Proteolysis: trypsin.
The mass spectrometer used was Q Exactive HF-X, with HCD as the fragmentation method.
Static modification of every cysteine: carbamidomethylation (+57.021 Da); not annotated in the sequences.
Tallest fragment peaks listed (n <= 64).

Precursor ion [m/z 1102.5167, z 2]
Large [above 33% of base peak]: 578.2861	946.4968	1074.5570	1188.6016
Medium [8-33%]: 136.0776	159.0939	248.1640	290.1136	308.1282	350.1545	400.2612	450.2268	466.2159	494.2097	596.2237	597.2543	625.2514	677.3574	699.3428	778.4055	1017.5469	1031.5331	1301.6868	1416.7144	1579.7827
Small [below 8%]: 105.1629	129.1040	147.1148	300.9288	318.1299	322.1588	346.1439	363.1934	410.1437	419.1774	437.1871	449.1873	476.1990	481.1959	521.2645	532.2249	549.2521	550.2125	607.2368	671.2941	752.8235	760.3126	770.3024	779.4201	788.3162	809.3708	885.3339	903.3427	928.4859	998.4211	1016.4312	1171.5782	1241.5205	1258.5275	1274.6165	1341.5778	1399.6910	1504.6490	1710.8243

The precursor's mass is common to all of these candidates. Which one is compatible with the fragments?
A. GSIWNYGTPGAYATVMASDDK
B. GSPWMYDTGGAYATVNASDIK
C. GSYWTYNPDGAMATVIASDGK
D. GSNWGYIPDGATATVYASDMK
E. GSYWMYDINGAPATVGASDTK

GSYWMYDINGAPATVGASDTK, listed as E.

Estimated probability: 99%
Fragment annotation:
147.1148 → y1
248.1640 → y2
363.1934 → y3
450.2268 → y4
521.2645 → y5
578.2861 → y6
677.3574 → y7
778.4055 → y8
946.4968 → y10
1074.5570 → y12
1188.6016 → y13
1301.6868 → y14
1416.7144 → y15
1579.7827 → y16
1710.8243 → y17
308.1282 → b3
494.2097 → b4
625.2514 → b5
788.3162 → b6
903.3427 → b7
1016.4312 → b8
1258.5275 → b11
129.1040 → y1-H2O
928.4859 → y10-H2O
1171.5782 → y13-NH3
1399.6910 → y15-NH3
476.1990 → b4-H2O
607.2368 → b5-H2O
770.3024 → b6-H2O
885.3339 → b7-H2O
998.4211 → b8-H2O
1241.5205 → b11-NH3
466.2159 → a4
597.2543 → a5
318.1299 → internal-WM
322.1588 → internal-YW-CO
350.1545 → internal-YW
410.1437 → internal-MYD
419.1774 → internal-SYW-H2O
437.1871 → internal-SYW
481.1959 → internal-YWM
596.2237 → internal-WMYD
136.0776 → imm Y
159.0939 → imm W